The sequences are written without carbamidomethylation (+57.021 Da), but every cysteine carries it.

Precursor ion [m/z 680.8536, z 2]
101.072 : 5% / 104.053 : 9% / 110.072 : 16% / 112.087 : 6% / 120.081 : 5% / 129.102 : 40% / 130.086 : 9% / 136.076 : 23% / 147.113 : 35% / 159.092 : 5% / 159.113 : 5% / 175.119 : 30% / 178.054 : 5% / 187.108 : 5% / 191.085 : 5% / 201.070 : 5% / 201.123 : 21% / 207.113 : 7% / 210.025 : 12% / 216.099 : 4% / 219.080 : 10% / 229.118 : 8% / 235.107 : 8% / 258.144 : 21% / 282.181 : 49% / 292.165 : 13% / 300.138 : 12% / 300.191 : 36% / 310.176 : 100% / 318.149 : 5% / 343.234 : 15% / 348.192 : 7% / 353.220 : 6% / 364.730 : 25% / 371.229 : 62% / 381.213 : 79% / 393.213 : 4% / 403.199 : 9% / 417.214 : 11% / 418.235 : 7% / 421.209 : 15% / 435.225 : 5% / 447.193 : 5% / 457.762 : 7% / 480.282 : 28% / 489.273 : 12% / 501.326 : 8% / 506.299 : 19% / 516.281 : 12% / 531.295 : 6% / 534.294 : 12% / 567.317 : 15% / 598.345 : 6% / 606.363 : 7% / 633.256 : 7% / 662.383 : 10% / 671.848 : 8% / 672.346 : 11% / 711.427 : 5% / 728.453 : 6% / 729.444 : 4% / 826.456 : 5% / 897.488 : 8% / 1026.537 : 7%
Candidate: MSVEADINGLRR
ID confidence: very high, 99%
Modifications: none
Elemental formula: C55H97N19O19S
Precursor mass error: -0.2 ppm
Matched intensity: 20%
Bonds covered: 6 of 11
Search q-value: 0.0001
Marked peaks:
- y(1), 175.12
- y(6)^2, 364.73
- b(3)-H2O, 300.14
- p-NH3^2, 672.35
- b(2), 219.08
- imm(M), 104.05
- y(8)-NH3, 897.49
- y(4), 501.33
- p-H2O^2, 671.85
- y(8)^2, 457.76
- y(9)-NH3, 1026.54
- b(6), 633.26
- imm(R-NH3), 112.09
- y(6), 728.45
- y(5)-NH3, 598.35
- y(7)-NH3, 826.46
- b(2)-H2O, 201.07
- b(3), 318.15
- a(2), 191.09
- y(6)-NH3, 711.43
- b(4), 447.19

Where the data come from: The biological material was derived from Homo sapiens. Recorded for this sample: material: reconstructed human epidermis; treatment: phthalic anhydride (13C). For digestion, trypsin was used. The peptides were measured on Q Exactive HF.